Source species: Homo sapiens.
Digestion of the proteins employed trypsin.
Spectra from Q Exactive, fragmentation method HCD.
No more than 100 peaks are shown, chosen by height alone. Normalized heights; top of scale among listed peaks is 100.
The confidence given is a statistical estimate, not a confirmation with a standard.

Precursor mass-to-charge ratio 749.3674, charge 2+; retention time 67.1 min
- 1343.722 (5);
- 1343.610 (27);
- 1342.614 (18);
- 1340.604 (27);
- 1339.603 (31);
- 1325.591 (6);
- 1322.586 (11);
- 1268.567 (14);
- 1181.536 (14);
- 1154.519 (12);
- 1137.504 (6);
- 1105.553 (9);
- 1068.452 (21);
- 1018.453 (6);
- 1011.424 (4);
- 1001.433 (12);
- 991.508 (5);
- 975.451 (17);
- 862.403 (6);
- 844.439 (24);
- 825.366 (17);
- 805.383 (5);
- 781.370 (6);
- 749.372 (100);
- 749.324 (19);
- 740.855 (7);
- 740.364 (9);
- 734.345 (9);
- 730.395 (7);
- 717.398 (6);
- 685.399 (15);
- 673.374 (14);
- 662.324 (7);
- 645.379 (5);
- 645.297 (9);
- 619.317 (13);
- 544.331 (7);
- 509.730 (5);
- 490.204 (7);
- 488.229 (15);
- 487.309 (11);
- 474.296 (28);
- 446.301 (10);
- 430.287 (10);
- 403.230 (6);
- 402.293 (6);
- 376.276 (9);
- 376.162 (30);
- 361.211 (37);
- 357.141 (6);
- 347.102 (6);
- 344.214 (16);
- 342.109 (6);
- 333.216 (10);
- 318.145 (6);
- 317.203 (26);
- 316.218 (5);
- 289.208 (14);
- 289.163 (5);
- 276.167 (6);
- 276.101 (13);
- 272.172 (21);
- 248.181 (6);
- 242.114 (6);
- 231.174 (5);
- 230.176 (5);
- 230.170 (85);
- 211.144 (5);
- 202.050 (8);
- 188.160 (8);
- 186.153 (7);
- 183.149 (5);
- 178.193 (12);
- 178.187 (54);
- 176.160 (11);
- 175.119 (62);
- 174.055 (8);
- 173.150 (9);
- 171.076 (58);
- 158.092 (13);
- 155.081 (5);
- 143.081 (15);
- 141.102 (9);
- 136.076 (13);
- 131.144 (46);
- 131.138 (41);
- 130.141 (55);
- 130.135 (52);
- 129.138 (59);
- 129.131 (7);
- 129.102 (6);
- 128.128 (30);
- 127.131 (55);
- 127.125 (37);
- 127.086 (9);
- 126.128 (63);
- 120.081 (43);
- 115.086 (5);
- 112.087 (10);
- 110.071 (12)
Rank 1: (+229.16)-SLGGEGNFNW(+31.99)R (probable, 90%)
PTMs: a TMT 6/10/11-plex tag on the N-terminus and dioxidation on W10; Mass error: -0.6 ppm; Intensity explained: 57%; Bond coverage: 10 of 10; From protein: Dysferlin (DYSF, O75923); Observed mass: 1496.720 Da; Residues the ladder does not order: none
Peak annotations: 112.09 imm R-NH3, 120.08 imm F, 126.13 tag reporter, 127.13 tag reporter, 127.13 tag reporter, 128.13 tag reporter, 129.13 tag reporter, 129.14 tag reporter, 130.14 tag reporter, 130.14 tag reporter, 131.14 tag reporter, 131.14 tag reporter, 158.09 y1-NH3, 175.12 y1, 230.17 whole tag, 231.17 whole tag+i, 289.21 a1, 317.20 b1, 376.16 y2-NH3, 402.29 a2, 430.29 b2, 487.31 b3, 490.20 y3-NH3, 544.33 b4, 645.38 a5, 673.37 b5, 730.40 b6, 740.36 parent-H2O^2, 740.86 parent-NH3^2, 749.37 parent^2, 825.37 y6, 844.44 b7, 991.51 b8, 1011.42 y8, 1068.45 y9, 1105.55 b9, 1181.54 y10